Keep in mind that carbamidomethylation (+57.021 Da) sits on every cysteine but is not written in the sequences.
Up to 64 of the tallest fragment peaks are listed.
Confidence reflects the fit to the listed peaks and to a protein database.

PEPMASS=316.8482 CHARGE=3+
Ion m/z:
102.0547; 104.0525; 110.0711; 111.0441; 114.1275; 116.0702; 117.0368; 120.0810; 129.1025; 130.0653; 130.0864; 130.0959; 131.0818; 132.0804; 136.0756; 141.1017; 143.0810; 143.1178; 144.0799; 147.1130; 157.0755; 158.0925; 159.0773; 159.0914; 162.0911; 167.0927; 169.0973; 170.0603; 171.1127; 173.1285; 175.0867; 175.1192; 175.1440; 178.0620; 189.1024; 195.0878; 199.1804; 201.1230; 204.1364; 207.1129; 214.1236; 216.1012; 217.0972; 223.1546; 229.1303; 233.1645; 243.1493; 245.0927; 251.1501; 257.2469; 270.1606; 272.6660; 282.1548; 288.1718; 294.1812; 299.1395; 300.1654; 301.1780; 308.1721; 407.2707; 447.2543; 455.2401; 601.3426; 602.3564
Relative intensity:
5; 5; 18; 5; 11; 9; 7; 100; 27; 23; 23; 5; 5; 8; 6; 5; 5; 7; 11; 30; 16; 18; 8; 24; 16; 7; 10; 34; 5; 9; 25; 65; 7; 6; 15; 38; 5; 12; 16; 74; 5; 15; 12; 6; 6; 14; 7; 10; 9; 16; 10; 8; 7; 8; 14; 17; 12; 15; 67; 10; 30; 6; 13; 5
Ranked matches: {"SFLGHLFK": "very high"}
Theoretical neutral mass: 947.5229 Da
Error: -0.1 ppm
From protein: Na(+)-translocating NADH-quinone reductase subunit A (nqrA, Q9KPS1)
Precursor neutral mass: 947.523 Da
Marked peaks:
imm. F 120.0810
a2 207.1129
int LGH 308.1721
y1 147.1130
y1-H2O 129.1025
y1-NH3 130.0864
imm. H 110.0711
y3^2 204.1364
y5^2 301.1780
y2 294.1812
y5 601.3426
b2-H2O 217.0972
y4^2 272.6660
int FLGH 455.2401

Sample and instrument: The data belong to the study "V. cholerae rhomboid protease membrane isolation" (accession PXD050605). The sample was taken from Vibrio cholerae O1 biovar El Tor str. N16961. Sample conditions: strain: N16961; material: membrane fraction; fraction: gel band 10. The proteins had been digested by trypsin. Instrument for these spectra: Orbitrap Fusion Lumos.